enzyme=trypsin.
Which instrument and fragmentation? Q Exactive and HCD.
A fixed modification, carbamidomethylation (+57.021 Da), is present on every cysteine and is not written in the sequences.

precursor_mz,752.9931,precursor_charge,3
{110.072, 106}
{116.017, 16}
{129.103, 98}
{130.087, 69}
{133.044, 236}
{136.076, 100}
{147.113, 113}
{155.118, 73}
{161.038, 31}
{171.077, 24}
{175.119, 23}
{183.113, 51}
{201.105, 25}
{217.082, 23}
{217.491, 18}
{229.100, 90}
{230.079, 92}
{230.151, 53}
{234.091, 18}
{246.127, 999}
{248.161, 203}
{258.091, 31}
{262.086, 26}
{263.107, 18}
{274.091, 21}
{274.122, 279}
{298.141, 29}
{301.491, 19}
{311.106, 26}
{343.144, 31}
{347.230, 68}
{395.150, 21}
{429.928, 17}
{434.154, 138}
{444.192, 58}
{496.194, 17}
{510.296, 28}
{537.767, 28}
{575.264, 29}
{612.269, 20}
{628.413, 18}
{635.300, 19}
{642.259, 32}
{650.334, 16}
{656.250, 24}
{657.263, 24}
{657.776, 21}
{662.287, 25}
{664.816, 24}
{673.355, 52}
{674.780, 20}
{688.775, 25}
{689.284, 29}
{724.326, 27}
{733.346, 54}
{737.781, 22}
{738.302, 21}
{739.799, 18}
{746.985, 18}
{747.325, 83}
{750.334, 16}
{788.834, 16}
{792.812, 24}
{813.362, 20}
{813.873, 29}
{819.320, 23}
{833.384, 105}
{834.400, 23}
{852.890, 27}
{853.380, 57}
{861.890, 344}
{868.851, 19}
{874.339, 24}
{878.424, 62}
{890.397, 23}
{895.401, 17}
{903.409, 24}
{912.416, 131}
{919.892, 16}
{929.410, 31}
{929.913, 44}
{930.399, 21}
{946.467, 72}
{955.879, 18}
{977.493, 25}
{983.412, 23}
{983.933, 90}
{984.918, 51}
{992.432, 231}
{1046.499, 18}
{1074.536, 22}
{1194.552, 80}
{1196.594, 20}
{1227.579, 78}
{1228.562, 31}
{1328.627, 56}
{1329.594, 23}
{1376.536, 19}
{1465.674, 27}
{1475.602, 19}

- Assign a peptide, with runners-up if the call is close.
  CLCTPCHTSGHICYYVTK (99%)

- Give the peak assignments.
  147.113 → y1 +K
248.161 → y2 +T
347.230 → y3 +V
510.296 → y4 +Y
673.355 → y5 +Y
833.384 → y6 +C
946.467 → y7 +I
1227.579 → y10 +SGH
1328.627 → y11 +T
664.816 → y11++
1465.674 → y12 +H
733.346 → y12++
813.362 → y13++ +C
861.890 → y14++ +P
912.416 → y15++ +T
992.432 → y16++ +C
274.122 → b2 +CL
434.154 → b3 +C
656.250 → b11++
792.812 → b13++ +IC
874.339 → b14++ +Y
955.879 → b15++ +Y
129.103 → y1-H2O
130.087 → y1-NH3
230.151 → y2-H2O
852.890 → y14-H2O++
853.380 → y14-NH3++
903.409 → y15-H2O++
983.412 → y16-H2O++
133.044 → a1
246.127 → a2
746.985 → parent-H2O+++
747.325 → parent-NH3+++
234.091 → int. CT-CO
258.091 → int. PC
262.086 → int. CT
395.150 → int. PCH
496.194 → int. TPCH
110.072 → immonium H
136.076 → immonium Y

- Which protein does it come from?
  Hydroxyacylglutathione hydrolase, mitochondrial (HAGH, Q5ZI23, Gallus gallus), residues 154 to 171.

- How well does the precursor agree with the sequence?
  Since the calculated m/z is 752.9934, the error works out to -0.4 ppm.

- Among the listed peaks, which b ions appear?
  b2, b3, b11, b13, b14 and b15.